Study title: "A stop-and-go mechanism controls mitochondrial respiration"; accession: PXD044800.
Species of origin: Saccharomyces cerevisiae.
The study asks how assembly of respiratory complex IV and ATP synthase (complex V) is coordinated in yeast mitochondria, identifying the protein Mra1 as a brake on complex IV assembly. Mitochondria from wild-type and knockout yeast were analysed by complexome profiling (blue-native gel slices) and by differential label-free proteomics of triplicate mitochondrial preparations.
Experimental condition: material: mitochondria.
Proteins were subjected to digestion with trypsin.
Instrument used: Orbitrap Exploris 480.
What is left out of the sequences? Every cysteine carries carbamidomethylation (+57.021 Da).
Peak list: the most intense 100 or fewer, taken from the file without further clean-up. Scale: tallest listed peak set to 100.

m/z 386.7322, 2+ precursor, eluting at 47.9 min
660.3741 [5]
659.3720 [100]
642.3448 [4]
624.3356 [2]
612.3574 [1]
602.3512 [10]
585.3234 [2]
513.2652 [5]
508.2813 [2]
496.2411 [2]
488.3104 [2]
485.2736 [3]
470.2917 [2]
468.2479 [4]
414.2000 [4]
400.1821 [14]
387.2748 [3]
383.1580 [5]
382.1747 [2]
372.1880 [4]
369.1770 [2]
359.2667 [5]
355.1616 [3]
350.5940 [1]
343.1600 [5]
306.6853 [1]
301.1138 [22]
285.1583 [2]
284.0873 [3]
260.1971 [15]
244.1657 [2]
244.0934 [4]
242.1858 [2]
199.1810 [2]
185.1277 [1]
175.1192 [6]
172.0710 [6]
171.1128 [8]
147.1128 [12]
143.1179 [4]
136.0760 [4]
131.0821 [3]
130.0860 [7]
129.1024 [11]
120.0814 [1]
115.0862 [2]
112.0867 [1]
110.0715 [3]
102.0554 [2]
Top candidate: IGNEVLK - 99%
Modifications: none
Chemical formula: C34H61N9O11
Monoisotopic mass: 771.4491 Da
Explained intensity: 81%
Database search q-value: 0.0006
Precursor neutral mass: 771.450 Da
Termini: one end was not made by the enzyme
Order not fixed by the main ion series: none
Marked peaks:
147.11: y1
260.20: y2
359.27: y3
488.31: y4
602.35: y5
659.37: y6
171.11: b2
285.16: b3
414.20: b4
513.27: b5
129.10: y1-H2O
130.09: y1-NH3
242.19: y2-H2O
470.29: y4-H2O
585.32: y5-NH3
642.34: y6-NH3
496.24: b5-NH3
143.12: a2
485.27: a5
172.07: int. GN
244.09: int. NE
301.11: int. GNE
343.16: int. NEV
400.18: int. GNEV
102.06: E immonium
660.37: y6 13C